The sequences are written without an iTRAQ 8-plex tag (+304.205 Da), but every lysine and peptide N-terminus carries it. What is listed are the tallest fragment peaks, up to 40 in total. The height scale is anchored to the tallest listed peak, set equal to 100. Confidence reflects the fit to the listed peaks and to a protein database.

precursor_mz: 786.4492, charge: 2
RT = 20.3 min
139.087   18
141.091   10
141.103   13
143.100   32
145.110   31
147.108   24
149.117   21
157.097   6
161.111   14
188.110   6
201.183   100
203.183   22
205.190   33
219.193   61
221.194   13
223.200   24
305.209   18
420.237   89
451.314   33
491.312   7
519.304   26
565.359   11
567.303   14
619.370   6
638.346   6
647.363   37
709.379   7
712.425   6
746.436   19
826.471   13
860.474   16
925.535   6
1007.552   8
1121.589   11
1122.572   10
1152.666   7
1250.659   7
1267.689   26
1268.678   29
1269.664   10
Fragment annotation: 451.31 (y_1); 565.36 (y_2); 712.43 (y_3); 826.47 (y_4); 925.54 (y_5); 1152.67 (y_7); 420.24 (b_1); 519.30 (b_2); 647.36 (b_3); 746.44 (b_4); 860.47 (b_5); 1007.55 (b_6); 1121.59 (b_7); 491.31 (a_2); 619.37 (a_3); 305.21 (cleaved tag)
Match: DVQVNFNK
Estimated confidence: high, 99%
Elemental formula: C56[13C]14H114N18[15N]2O20 | Theoretical neutral mass: 1570.8929 Da | Matched intensity: 37% | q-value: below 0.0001 | Source protein: Prostaglandin E synthase 3 (A0A3Q1EMK8) | Residues: 26-33 | Species: Acanthochromis polyacanthus | Neutral mass: 1570.884 Da | Stretches of unproven order: none

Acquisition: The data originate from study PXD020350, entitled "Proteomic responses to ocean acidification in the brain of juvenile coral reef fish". Organism of origin: Acanthochromis polyacanthus. Recorded for this sample: material: whole brain; time: juvenile, 5 weeks old; extract: protein, tryptic peptides, SCX fractionated; mixed channels: control and elevated CO2 (short-term, long-term, inter-generational) for sensitive and tolerant parental phenotypes. Protein digestion was performed with trypsin. The peptides were measured on Q Exactive HF.